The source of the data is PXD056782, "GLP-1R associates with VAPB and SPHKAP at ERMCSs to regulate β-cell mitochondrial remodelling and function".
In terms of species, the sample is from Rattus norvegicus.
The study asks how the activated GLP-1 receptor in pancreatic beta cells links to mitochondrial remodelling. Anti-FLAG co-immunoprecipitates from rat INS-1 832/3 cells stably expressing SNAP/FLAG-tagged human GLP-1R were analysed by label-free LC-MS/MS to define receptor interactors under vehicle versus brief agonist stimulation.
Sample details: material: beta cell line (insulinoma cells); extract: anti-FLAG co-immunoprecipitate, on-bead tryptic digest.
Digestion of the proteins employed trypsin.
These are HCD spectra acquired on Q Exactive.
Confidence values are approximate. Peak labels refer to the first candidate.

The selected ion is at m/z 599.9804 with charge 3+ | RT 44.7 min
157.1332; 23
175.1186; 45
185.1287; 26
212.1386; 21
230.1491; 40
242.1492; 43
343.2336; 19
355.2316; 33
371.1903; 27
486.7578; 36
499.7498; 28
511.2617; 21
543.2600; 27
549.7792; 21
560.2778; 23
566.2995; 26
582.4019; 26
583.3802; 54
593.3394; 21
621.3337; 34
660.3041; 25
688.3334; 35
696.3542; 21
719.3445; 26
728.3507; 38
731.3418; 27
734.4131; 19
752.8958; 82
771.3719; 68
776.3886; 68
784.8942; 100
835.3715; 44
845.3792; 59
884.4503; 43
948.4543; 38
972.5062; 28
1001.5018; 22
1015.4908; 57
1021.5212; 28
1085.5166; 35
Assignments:
175.1186	y1
212.1386	b2-H2O
230.1491	b2
343.2336	b3
371.1903	LEQ internal
511.2617	y8-CH4SO(2+)
543.2600	y8(2+)
560.2778	y4
566.2995	y13(3+)
688.3334	y5
696.3542	y11-CH4SO(2+)
719.3445	y11-H2O(2+)
728.3507	y11(2+)
752.8958	y12-CH4SO(2+)
771.3719	y6-CH4SO
776.3886	y12-NH3(2+)
784.8942	y12(2+)
835.3715	y6
884.4503	y7-CH4SO
948.4543	y7
1021.5212	y8-CH4SO
1085.5166	y8
Putative peptide: TKLEQLHIM[+15.9949]QEQQR (high, 99%)
PTMs: oxidation on M9
Chemical formula: C75H128N24O25S
Calculated mass: 1796.9203 Da
Explained intensity: 60%
Backbone bonds with an ion: 9 of 13